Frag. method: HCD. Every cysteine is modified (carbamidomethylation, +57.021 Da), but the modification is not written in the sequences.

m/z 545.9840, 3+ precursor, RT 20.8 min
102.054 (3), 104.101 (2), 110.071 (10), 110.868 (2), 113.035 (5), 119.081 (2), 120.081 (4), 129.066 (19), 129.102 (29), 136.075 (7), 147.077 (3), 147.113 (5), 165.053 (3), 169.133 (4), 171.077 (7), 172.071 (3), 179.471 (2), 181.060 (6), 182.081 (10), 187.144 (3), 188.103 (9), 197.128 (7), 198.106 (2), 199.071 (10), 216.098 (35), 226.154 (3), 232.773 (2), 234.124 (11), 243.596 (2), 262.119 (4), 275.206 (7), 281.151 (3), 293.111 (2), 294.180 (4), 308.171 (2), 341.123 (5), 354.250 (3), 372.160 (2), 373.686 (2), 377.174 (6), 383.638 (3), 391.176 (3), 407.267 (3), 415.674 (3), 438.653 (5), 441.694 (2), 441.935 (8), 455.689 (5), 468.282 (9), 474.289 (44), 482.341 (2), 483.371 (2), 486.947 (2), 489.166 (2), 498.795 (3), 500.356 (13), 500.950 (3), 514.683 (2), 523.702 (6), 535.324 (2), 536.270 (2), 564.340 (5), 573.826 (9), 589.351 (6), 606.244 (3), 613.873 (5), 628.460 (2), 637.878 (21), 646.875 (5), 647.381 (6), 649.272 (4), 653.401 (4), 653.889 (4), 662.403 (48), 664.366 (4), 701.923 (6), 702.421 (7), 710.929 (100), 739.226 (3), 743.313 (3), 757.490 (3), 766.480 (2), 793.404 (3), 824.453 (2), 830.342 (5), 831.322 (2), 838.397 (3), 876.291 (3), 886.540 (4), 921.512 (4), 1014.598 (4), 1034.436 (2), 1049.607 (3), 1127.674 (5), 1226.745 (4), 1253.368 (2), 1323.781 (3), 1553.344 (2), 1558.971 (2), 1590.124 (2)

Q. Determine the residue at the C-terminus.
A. It is lysine (K).

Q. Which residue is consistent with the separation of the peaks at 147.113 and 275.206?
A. It works out to 128.093, which fits lysine (K) (residue mass 128.095).

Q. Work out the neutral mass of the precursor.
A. First m/z − 1.00728, then × 3: 1634.930 Da.

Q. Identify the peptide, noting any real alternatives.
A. TNPPVIQEEKPKKK
Assignment confidence: 0.99

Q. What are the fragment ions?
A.
102.054: imm E
129.102: y1-H2O+
147.113: y1+
169.133: PV-CO internal
188.103: a2+
197.128: PV internal
199.071: b2-NH3+
216.098: b2+
226.154: KP internal
275.206: y2+
294.180: PPV internal
354.250: KPK internal
407.267: PPVI internal
441.935: y11+++
474.289: y12+++
482.341: y4-H2O+
498.795: y8-H2O++
500.356: y4+
535.324: PPVIQ internal
564.340: y9++
613.873: y10++
628.460: y5+
653.401: y11-H2O++
653.889: y11-NH3++
662.403: y11++
664.366: PPVIQE internal
701.923: y12-H2O++
702.421: y12-NH3++
710.929: y12++
757.490: y6+
886.540: y7+
1014.598: y8+
1127.674: y9+
1226.745: y10+
1323.781: y11+